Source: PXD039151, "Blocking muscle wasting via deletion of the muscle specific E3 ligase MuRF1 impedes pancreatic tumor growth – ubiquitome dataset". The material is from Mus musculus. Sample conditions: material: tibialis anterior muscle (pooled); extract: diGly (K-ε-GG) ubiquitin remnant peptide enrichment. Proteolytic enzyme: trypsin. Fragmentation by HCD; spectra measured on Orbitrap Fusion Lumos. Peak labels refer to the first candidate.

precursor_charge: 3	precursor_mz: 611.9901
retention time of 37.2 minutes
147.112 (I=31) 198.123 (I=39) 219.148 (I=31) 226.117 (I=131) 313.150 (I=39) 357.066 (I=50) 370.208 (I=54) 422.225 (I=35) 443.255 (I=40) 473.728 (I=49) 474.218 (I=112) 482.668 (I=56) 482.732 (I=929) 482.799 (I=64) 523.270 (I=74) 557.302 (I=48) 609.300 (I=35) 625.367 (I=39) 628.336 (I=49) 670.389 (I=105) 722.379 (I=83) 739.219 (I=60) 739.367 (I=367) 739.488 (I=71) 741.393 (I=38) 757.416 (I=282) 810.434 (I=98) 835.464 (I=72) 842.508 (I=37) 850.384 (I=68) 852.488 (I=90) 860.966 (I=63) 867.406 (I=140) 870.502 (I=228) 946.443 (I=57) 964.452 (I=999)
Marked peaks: 147.112 [y1 +K] | 422.225 [y4 +SST] | 523.270 [y5 +T] | 867.406 [y8 +QSE] | 964.452 [y9 +P] | 482.732 [y9++] | 443.255 [b3 +K[GG]TV] | 557.302 [b4 +N] | 670.389 [b5 +L] | 757.416 [b6 +S] | 870.502 [b7 +I] | 850.384 [y8-NH3] | 946.443 [y9-H2O] | 473.728 [y9-H2O++] | 474.218 [y9-NH3++] | 370.208 [b6-H2O++] | 852.488 [b7-H2O] | 741.393 [b13-H2O++] | 842.508 [a7] | 198.123 [internal PQ-CO] | 226.117 [internal PQ] | 313.150 [internal PQS]
Rank 1: K[GG]TVNLSIPQSETSSTK, 99%
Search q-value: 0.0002
Observed mass: 1832.948 Da